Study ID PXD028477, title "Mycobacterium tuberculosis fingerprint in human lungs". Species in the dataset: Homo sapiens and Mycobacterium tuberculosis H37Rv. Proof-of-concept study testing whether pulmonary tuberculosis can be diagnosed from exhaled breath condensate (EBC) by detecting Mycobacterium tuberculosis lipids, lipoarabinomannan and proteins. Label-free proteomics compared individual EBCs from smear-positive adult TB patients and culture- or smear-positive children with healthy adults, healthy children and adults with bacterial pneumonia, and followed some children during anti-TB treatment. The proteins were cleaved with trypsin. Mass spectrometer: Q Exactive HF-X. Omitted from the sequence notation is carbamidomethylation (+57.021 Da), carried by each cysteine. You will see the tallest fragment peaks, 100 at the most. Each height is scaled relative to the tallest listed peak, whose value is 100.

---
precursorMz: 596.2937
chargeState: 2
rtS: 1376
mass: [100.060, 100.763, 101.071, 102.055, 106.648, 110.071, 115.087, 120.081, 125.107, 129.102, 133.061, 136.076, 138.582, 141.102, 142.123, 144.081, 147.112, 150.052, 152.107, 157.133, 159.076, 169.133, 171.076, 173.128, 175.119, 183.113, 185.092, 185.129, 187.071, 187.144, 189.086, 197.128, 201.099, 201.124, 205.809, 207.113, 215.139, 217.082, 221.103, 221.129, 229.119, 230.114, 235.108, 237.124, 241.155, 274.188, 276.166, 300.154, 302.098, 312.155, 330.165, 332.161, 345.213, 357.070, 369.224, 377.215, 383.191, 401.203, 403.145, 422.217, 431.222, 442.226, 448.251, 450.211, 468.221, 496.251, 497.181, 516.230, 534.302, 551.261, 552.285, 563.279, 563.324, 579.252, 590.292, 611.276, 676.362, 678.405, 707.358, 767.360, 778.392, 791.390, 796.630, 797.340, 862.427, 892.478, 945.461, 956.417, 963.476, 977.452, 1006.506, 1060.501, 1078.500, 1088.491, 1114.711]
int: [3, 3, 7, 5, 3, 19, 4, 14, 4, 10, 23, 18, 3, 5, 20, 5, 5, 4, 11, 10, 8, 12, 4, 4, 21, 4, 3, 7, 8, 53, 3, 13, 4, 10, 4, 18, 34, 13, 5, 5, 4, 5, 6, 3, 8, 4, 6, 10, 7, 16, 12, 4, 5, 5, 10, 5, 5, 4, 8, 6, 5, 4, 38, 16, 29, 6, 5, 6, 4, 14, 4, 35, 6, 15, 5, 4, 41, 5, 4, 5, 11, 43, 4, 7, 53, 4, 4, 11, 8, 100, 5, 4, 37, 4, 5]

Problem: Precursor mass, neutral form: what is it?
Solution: Neutral mass = 2 × (m/z − 1.00728) = 1190.573 Da.

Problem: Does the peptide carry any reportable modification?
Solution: None to report.

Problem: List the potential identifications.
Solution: LTDADIDATTR
Estimated confidence: almost certain

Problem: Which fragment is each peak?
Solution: 159.076 internal DA-28; 175.119 y1; 187.071 internal DA; 187.144 a2; 189.086 internal TD-28; 197.128 b2-18; 201.124 internal DI-28; 215.139 b2; 217.082 internal TD; 229.119 internal DI; 276.166 y2; 300.154 internal ADI; 302.098 internal DAD; 312.155 b3-18; 330.165 b3; 377.215 y3; 383.191 b4-18; 401.203 b4; 403.145 internal TDAD; 431.222 y4-17; 448.251 y4; 516.230 b5; 563.279 y5; 676.362 y6; 791.390 y7; 862.427 y8; 977.452 y9; 1078.500 y10

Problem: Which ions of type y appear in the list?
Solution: y1, y2, y3, y4, y5, y6, y7, y8, y9 and y10.

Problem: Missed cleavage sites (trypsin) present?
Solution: None.